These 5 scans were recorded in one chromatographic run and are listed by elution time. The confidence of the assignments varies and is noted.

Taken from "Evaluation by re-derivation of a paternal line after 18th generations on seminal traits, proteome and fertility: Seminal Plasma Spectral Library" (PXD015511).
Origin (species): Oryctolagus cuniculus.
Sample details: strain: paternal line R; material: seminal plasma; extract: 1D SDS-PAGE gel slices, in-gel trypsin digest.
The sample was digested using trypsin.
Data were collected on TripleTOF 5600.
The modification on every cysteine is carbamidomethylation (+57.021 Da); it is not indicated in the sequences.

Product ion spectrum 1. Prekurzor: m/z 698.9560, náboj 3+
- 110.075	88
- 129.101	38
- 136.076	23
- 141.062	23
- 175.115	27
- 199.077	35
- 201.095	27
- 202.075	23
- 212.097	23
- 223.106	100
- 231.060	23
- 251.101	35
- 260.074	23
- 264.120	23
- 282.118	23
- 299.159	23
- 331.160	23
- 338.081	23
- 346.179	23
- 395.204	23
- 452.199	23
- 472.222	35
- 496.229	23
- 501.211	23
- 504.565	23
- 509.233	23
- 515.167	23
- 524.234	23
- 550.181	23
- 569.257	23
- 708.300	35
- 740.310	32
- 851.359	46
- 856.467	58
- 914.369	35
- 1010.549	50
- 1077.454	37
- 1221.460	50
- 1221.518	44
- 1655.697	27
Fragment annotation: no assignments
Call: unassigned
Precursor neutral mass: 2093.846 Da

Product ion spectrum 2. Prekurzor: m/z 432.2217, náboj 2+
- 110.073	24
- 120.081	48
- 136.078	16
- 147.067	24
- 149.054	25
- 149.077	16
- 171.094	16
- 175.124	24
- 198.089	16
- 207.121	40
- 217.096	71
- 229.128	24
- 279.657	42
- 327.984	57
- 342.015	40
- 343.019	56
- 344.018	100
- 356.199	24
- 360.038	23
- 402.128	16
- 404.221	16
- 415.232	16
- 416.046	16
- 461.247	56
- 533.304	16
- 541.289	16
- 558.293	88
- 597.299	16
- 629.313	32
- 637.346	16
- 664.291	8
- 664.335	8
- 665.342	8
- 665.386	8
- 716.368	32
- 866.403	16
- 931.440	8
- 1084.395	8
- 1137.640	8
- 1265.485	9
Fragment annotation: y4 = 404.221 | y5 = 461.247 | y6 = 558.293 | y6 2+ = 279.657 | y8 = 716.368 | y2-NH3 = 229.128 | b2-H2O = 217.096 | immonium F = 120.081
Call: FSAPGSAAR, 0.85; something unlisted, 0.15
Molecular formula: C37H58N12O12
Monoisotopic mass: 862.4297 Da
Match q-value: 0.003
Precursor neutral mass: 862.429 Da
Order taken from the database: S2-A3, S6-R9

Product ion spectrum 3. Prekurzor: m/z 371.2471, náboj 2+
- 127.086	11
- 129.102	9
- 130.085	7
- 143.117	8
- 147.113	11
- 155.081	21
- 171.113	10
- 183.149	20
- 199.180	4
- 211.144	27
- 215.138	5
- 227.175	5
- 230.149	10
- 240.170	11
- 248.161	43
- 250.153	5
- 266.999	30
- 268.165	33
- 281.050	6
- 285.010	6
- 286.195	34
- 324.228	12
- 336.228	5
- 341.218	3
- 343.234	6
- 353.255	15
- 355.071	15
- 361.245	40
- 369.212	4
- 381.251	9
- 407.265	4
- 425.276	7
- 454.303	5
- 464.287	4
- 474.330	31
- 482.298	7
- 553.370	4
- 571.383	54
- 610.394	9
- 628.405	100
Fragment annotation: y1 = 147.113 | y2 = 248.161 | y3 = 361.245 | y4 = 474.330 | y5 = 571.383 | y5 2+ = 286.195 | y6 = 628.405 | b2 = 171.113 | b3 = 268.165 | b4 = 381.251 | y1-H2O = 129.102 | y1-NH3 = 130.085 | y2-H2O = 230.149 | y3-H2O = 343.234 | y5-H2O = 553.370 | y6-H2O = 610.394 | b3-H2O = 250.153 | a2 = 143.117 | a3 = 240.170 | a4 = 353.255 | internal-GP-CO = 127.086 | internal-GP = 155.081 | internal-PL-CO = 183.149 | internal-LL-CO = 199.180 | internal-PL = 211.144 | internal-LT = 215.138 | internal-LL = 227.175 | internal-PLL = 324.228 | internal-PLLT = 425.276
Call: LGPLLTK, 0.90
Molecular formula: C35H64N8O9
Monoisotopic mass: 740.4796 Da
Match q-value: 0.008
Precursor neutral mass: 740.480 Da
Order taken from the database: none

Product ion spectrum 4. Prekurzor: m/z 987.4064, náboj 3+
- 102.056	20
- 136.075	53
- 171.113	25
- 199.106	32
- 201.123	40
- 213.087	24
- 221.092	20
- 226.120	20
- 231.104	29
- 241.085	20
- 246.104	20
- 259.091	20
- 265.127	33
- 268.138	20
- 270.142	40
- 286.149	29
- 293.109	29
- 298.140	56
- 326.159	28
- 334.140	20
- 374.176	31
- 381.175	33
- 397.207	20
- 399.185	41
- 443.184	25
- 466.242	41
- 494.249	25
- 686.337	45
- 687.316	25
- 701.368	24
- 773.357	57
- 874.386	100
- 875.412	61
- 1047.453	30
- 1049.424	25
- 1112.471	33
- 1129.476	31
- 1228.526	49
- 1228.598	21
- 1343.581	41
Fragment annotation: no assignments
Call: unassigned
Precursor neutral mass: 2959.197 Da

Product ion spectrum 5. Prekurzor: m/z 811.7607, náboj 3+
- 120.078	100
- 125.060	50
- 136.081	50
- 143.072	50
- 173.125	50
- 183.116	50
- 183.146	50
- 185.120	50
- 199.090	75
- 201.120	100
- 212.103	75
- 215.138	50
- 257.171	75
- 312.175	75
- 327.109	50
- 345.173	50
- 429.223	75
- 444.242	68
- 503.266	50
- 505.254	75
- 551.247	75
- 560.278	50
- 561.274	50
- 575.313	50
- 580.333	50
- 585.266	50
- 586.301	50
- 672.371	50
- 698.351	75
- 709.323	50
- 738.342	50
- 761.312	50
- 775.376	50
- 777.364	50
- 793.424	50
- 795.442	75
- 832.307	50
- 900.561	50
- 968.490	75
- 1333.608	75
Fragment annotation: no assignments
Call: not identified
Precursor neutral mass: 2432.260 Da